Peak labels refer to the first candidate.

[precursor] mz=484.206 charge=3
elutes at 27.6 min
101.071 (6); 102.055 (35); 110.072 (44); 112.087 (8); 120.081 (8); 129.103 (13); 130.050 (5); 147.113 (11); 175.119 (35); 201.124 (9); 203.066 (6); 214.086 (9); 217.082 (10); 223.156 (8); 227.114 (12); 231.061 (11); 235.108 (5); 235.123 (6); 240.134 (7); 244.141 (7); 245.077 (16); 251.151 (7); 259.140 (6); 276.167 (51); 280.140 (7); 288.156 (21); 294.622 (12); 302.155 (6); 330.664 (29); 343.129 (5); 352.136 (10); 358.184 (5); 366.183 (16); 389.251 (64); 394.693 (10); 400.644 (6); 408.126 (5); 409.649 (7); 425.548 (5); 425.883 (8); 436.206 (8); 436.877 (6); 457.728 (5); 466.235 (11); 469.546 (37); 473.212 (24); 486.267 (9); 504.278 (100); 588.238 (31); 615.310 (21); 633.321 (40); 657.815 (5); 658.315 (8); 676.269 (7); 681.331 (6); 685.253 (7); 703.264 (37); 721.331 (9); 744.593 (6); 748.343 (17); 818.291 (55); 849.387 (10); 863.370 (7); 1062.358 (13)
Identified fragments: 504.278 y4, 389.251 y3, 818.291 b7, 276.167 y2, 633.321 y5, 703.264 b6, 175.119 y1, 102.055 immonium E, 588.238 b5, 473.212 b4, 615.310 y5-H2O, 748.343 y6, 245.077 internal-DE, 1062.358 b9, 227.114 b2-NH3, 294.622 b5 2+, 231.061 internal-DD, 217.082 internal-DE-CO, 352.136 b6 2+, 486.267 y4-H2O, 112.087 immonium R-NH3, 244.141 b2, 409.649 b7 2+, 863.370 y7, 685.253 b6-H2O, 203.066 internal-DD-CO, 400.644 b7-H2O 2+, 259.140 y2-NH3, 358.184 b3, 343.129 b6-H2O 2+
Call: SRNDDDDEDLTR (99%)
Modified residues: none
Formula: C54H87N19O28
Share of listed intensity explained: 65%
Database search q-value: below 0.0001
Measured neutral mass: 1449.596 Da
Residues whose order the peaks leave open: S1-R2

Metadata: The sample originates from Drosophila melanogaster. The sample: strain: S2R+; material: cells; genotype: control knockdown (lacZ dsRNA). Digestion of the proteins employed trypsin. Instrument = Q Exactive Plus; fragmentation = HCD.